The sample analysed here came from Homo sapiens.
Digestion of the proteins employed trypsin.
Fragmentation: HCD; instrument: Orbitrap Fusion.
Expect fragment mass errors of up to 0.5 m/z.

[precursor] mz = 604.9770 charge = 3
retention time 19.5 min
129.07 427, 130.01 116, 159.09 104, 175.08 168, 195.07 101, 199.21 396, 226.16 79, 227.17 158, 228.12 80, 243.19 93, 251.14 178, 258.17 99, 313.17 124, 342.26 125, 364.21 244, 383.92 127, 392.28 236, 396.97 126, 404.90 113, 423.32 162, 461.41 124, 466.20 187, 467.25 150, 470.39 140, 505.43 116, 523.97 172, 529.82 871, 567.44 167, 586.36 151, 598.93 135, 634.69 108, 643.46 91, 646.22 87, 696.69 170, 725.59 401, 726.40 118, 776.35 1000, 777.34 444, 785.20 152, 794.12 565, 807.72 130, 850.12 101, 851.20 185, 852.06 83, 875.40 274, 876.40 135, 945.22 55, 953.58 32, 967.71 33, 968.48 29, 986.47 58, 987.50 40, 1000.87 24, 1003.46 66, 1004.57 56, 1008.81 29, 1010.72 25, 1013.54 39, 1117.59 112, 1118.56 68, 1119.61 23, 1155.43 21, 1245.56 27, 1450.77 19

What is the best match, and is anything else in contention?
ILHGFKNQVGDENWR
Posterior probability: 99%

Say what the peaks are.
159.09 [imm W]; 175.08 [y1]; 199.21 [a2]; 227.17 [b2]; 364.21 [b3]; 396.97 [b7-H2O²⁺]; 529.82 [y13³⁺]; 567.44 [y14³⁺]; 586.36 [y4-H2O]; 598.93 [precursor-H2O³⁺]; 696.69 [y11²⁺]; 725.59 [y12²⁺]; 776.35 [y6]; 777.34 [y6+i]; 794.12 [y13²⁺]; 875.40 [y7]; 876.40 [y7+i]; 986.47 [y8-NH3]; 987.50 [y8-NH3+i]; 1003.46 [y8]; 1117.59 [y9]; 1118.56 [y9+i]; 1245.56 [y10]

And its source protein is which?
Transportin-1 (TNPO1, Q92973), residues 864 to 878.